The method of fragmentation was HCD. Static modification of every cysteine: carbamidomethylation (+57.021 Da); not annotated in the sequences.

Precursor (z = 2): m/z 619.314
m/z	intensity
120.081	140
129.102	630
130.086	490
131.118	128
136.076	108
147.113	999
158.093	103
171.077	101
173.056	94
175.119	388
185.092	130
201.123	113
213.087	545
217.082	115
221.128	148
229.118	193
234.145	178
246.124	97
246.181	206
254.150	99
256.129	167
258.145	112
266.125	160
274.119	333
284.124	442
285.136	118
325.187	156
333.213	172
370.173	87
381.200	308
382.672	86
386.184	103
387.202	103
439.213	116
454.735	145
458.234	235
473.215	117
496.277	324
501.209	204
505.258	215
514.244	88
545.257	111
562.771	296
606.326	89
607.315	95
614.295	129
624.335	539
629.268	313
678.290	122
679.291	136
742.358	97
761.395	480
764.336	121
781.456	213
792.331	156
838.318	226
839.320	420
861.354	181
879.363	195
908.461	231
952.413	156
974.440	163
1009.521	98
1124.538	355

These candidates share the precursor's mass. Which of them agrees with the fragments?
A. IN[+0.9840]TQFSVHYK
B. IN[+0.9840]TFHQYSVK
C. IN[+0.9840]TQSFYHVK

IN[+0.9840]TFHQYSVK, labeled B. Matches among the b and y ions: 9 for A, 15 for B and 11 for C.

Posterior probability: 99%
Fragment ions: 147.113: y(1), 246.181: y(2), 333.213: y(3), 496.277: y(4), 624.335: y(5), 761.395: y(6), 381.200: y(6)++, 908.461: y(7), 454.735: y(7)++, 505.258: y(8)++, 1124.538: y(9), 562.771: y(9)++, 229.118: b(2), 614.295: b(5), 742.358: b(6), 129.102: y(1)-H2O, 130.086: y(1)-NH3, 606.326: y(5)-H2O, 607.315: y(5)-NH3, 974.440: b(8)-H2O, 201.123: a(2), 217.082: int. N[+0.9840]T, 266.125: int. HQ, 285.136: int. FH, 386.184: int. TFH, 501.209: int. N[+0.9840]TFH, 514.244: int. TFHQ, 120.081: imm F, 136.076: imm Y